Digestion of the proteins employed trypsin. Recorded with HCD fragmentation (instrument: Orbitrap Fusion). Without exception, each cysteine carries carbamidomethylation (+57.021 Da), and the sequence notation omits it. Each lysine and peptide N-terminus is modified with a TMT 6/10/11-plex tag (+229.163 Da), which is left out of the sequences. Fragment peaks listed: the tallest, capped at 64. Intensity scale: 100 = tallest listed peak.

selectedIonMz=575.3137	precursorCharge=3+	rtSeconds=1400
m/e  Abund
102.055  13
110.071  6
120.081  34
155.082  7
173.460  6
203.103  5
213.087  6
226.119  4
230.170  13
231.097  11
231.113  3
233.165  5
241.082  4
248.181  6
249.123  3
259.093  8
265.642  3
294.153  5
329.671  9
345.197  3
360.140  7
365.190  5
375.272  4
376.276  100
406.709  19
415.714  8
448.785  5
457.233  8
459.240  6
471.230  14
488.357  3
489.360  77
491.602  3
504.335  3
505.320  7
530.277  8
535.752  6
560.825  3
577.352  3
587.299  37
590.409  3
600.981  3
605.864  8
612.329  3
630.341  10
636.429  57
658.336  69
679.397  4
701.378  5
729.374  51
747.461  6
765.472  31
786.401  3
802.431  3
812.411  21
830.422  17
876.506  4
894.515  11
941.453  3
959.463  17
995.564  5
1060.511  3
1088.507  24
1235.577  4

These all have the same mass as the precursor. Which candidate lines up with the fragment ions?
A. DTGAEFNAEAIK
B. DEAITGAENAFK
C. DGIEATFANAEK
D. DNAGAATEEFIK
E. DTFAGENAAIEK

D, DNAGAATEEFIK. How many b and y ions match? 4 for A, 2 for B, 3 for C, 16 for D and 3 for E.

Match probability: 0.99
Explained peaks:
immonium E: 102.055
immonium F: 120.081
int TE-CO: 203.103
int TE-H2O: 213.087
whole tag: 230.170
int TE: 231.097
int EE-H2O: 241.082
int EE: 259.093
b1+: 345.197
int TEE: 360.140
y1+: 376.276
b2+: 459.240
y2+: 489.360
b3+: 530.277
b4+: 587.299
a5+: 630.341
y3+: 636.429
b5+: 658.336
a6+: 701.378
b6+: 729.374
y4-H2O+: 747.461
y4+: 765.472
a7+: 802.431
b7-H2O+: 812.411
b7+: 830.422
y5-H2O+: 876.506
y5+: 894.515
b8-H2O+: 941.453
b8+: 959.463
y6+: 995.564
a9+: 1060.511
b9+: 1088.507
b10+: 1235.577